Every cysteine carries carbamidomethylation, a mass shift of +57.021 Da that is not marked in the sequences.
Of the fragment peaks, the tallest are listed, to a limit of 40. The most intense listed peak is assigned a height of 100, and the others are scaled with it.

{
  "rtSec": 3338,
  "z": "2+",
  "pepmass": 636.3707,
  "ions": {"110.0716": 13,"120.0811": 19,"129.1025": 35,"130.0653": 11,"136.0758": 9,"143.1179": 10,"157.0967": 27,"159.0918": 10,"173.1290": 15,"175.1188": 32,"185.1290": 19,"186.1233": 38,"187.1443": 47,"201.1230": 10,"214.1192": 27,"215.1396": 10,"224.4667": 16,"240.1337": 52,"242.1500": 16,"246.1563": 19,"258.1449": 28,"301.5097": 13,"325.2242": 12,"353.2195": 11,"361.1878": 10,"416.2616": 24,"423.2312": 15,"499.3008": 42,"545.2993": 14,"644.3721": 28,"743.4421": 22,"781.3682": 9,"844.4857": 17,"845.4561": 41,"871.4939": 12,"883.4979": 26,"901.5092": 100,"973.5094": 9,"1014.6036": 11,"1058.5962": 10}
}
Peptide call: GVTIGTVVEGLAR, 99%
Modifications: none; Elemental formula: C55H98N16O18; Error: +1.8 ppm; Matched intensity: 63%; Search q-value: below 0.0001
Assigned peaks:
a2: 129.1025
b2: 157.0967
internal-VT-CO: 173.1290
y1: 175.1188
internal-LA: 185.1290
internal-TI-CO: 187.1443
internal-VT: 201.1230
internal-TI: 215.1396
b3-H2O: 240.1337
internal-GLA: 242.1500
y2: 246.1563
b3: 258.1449
b4-H2O: 353.2195
y4: 416.2616
y5: 545.2993
y6: 644.3721
y7: 743.4421
y8: 844.4857
y9-H2O: 883.4979
y9: 901.5092
y10: 1014.6036

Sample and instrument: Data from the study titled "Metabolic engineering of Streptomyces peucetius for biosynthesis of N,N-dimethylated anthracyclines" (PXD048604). The sample originates from Streptomyces peucetius subsp. caesius. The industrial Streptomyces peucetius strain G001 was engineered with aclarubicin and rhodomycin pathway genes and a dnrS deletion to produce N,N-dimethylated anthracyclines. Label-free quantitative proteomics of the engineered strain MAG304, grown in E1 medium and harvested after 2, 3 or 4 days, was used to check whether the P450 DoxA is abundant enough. Enzyme: trypsin. The instrument in this experiment was Q Exactive HF; ions were fragmented by HCD.